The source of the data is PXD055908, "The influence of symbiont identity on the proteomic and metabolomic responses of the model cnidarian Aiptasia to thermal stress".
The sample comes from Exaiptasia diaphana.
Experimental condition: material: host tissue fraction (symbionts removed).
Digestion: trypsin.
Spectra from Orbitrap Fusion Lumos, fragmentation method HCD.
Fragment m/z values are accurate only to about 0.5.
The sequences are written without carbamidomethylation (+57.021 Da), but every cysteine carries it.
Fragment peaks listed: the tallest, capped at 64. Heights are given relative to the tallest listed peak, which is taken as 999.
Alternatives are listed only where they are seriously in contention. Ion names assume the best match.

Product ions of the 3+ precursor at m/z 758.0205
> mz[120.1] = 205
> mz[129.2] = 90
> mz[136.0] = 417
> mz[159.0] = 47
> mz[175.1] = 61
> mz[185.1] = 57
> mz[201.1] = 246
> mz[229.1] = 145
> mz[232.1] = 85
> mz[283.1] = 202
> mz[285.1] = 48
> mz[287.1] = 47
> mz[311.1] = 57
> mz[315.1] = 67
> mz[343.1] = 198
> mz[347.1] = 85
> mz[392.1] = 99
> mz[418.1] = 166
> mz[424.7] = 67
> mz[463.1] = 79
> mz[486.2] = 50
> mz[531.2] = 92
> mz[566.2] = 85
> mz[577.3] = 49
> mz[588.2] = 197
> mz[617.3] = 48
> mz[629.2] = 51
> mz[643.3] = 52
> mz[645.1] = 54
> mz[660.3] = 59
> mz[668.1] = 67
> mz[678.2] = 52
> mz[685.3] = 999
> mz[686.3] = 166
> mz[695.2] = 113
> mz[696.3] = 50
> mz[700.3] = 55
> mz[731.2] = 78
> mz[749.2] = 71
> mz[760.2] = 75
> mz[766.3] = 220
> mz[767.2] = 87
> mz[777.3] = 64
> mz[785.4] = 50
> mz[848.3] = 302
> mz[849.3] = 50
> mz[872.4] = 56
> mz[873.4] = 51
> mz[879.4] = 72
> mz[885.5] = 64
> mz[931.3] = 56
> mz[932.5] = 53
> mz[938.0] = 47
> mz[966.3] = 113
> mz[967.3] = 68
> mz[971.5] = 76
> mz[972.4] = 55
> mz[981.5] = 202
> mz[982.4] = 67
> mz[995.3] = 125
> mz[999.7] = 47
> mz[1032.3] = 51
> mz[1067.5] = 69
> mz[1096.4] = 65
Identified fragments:
175.1	y_1
566.2	y_4
695.2	y_5
766.3	y_6
879.4	y_7
966.3	y_8
1067.5	y_9
938.0	y_16^2
981.5	y_17^2
311.1	b_2
287.1	y_2-NH3
678.2	y_5-NH3
749.2	y_6-NH3
668.1	b_6-H2O
283.1	a_2
120.1	immonium F
136.0	immonium Y
696.3	y_5+i
767.2	y_6+i
967.3	y_8+i
Candidates: {"FYSSNSEKDFTSLAEYVER": 0.99}
Formula: C101H146N24O36
Theoretical neutral mass: 2271.0332 Da
Mass error: +2.9 ppm
Backbone bonds with an ion: 9 of 18
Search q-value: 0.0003
Protein: Histidine kinase/HSP90-like ATPase domain-containing protein (A0A913XNS9)
Species: Exaiptasia diaphana
Precursor neutral mass: 2271.040 Da